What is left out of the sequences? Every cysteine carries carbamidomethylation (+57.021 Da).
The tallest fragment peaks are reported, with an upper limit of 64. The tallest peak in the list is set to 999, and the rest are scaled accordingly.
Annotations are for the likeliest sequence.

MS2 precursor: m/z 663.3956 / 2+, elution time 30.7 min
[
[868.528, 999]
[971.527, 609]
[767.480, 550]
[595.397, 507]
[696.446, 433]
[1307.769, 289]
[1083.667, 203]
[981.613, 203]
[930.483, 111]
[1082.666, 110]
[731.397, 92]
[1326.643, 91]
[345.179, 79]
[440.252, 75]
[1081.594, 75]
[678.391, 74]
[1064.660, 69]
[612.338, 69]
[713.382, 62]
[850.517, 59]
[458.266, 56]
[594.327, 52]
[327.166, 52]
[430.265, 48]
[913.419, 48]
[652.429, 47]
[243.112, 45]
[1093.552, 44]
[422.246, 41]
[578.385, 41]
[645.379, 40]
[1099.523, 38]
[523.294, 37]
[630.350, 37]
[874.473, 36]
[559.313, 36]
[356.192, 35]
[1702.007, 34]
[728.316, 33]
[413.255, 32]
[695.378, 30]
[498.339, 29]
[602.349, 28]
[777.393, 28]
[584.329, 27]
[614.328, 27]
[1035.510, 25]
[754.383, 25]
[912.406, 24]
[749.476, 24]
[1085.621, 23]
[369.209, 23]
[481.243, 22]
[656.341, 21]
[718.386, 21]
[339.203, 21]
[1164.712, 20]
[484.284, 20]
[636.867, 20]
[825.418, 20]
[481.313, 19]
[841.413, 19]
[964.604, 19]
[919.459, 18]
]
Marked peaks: 327.166 (b4-H2O) | 345.179 (b4) | 440.252 (b5-H2O) | 458.266 (b5) | 481.313 (y4-NH3) | 498.339 (y4) | 559.313 (b6) | 595.397 (y5) | 612.338 (b7-H2O) | 630.350 (b7) | 696.446 (y6) | 713.382 (b8-H2O) | 731.397 (b8) | 749.476 (y7-H2O) | 767.480 (y7) | 850.517 (y8-H2O) | 868.528 (y8) | 981.613 (y9) | 1064.660 (y10-H2O) | 1082.666 (y10) | 1164.712 (y11-NH3)
Best candidate: GSVTLTATPPLLR
Chance of being right: 99%
Formula: C59H104N16O18
Theoretical neutral mass: 1324.7715 Da
Bond coverage: 7 of 12
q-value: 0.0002
Observed mass: 1324.777 Da
Peptide ends: one end was not made by the enzyme
Stretches of unproven order: G1-V3, P10-R13

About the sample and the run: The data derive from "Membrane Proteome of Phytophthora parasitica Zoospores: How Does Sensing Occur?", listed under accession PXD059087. Sample organism: Phytophthora nicotianae. The digest was prepared with trypsin. Tandem mass spectra were obtained on timsTOF Pro.